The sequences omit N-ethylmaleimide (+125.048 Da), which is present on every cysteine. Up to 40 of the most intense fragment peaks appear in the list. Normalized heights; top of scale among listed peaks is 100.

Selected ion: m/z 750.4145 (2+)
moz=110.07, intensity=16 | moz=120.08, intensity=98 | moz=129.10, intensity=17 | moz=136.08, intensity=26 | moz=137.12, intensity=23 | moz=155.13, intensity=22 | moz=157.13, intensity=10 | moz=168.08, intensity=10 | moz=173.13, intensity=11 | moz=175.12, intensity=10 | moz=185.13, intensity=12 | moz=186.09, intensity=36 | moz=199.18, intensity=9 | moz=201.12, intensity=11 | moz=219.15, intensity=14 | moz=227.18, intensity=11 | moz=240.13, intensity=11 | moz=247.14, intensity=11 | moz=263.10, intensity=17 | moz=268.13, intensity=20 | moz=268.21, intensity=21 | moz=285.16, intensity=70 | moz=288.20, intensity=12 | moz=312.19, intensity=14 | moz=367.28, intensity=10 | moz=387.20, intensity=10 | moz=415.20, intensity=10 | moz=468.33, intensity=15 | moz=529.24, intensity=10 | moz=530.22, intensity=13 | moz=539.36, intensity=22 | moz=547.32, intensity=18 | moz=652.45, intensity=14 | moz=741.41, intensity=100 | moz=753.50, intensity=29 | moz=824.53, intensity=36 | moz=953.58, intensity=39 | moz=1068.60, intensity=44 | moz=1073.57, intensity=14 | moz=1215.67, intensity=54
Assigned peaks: y1 +K[Label:13C(6)15N(2)] = 155.13 | y2 +L = 268.21 | y3 +V = 367.28 | y4 +T = 468.33 | y5 +A = 539.36 | y6 +I = 652.45 | y7 +T = 753.50 | y8 +A = 824.53 | y9 +E = 953.58 | y10 +D = 1068.60 | y11 +F = 1215.67 | b2 +QG = 186.09 | b3 +V = 285.16 | y1-H2O = 137.12 | b2-H2O = 168.08 | b3-NH3 = 268.13 | b4-NH3 = 415.20 | b5-H2O = 529.24 | b5-NH3 = 530.22 | parent-H2O++ = 741.41 | int. IA-CO = 157.13 | int. TV-CO = 173.13 | int. IA = 185.13 | int. TV = 201.12 | int. VF-CO = 219.15 | int. VF = 247.14 | int. FD = 263.10 | imm. F = 120.08
Best candidate: QGVFDEATIATVLK[Label:13C(6)15N(2)]
Assignment confidence: very high, 99%
Modified residues: a heavy SILAC label on K14; Calculated monoisotopic mass: 1498.8123 Da; Precursor mass error: +1.5 ppm; Bond coverage: 12 of 13; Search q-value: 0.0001; Taxon: Drosophila melanogaster; Measured neutral mass: 1498.814 Da; Residues the ladder does not order: Q1-G2

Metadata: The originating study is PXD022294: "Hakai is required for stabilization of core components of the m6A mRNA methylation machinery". Source species: Drosophila melanogaster. enzyme=trypsin. Acquisition details: instrument Q Exactive Plus, fragmentation HCD.